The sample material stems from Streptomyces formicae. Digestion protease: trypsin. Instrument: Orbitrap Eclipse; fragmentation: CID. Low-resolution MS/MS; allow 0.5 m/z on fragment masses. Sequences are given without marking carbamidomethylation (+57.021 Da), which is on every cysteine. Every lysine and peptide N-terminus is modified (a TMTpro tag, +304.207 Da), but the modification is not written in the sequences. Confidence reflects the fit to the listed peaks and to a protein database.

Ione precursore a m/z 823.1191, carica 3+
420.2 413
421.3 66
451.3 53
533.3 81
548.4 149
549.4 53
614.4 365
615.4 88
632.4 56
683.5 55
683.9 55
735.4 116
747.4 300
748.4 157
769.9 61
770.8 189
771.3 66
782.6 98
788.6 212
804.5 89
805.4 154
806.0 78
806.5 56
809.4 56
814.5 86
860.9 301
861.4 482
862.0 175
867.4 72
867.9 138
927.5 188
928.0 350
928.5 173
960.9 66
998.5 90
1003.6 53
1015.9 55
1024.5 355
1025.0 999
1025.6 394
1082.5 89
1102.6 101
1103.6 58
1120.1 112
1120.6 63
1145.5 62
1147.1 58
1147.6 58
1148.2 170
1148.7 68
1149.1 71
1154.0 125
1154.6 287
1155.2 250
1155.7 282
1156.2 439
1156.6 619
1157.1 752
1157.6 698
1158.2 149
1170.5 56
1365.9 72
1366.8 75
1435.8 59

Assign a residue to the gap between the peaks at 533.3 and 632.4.
A residue mass of 99.1, that of valine (V), matches the observed gap of 99.1.

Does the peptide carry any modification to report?
Negative.

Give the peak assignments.
| m/z | ion |
|---|---|
| 451.3 | y1 +K |
| 614.4 | y2 +Y |
| 998.5 | y6 |
| 1154.6 | y7 +R |
| 1365.9 | y9 +PN |
| 861.4 | y13^2 |
| 1025.0 | y16^2 +LVD |
| 420.2 | b1 +D |
| 533.3 | b2 +L |
| 632.4 | b3 +V |
| 747.4 | b4 +D |
| 804.5 | b5 +G |
| 1003.6 | b7 +AQ |
| 1102.6 | b8 +V |
| 735.4 | b11^2 +PNR |
| 927.5 | b15^2 |
| 421.3 | b1 13C |
| 615.4 | y2 13C |
| 748.4 | b4 13C |
| 1103.6 | b8 13C |
| 1366.8 | y9 13C |

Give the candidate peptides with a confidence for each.
DLVDGAQVPNRPATDYK
Reliability: 0.98
Close rivals: none

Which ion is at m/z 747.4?
At m/z 747.4 the ion is b4, which denotes the first 4 residues (DLVD), charge 1+.

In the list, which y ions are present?
y1, y2, y6, y7, y9, y13 and y16.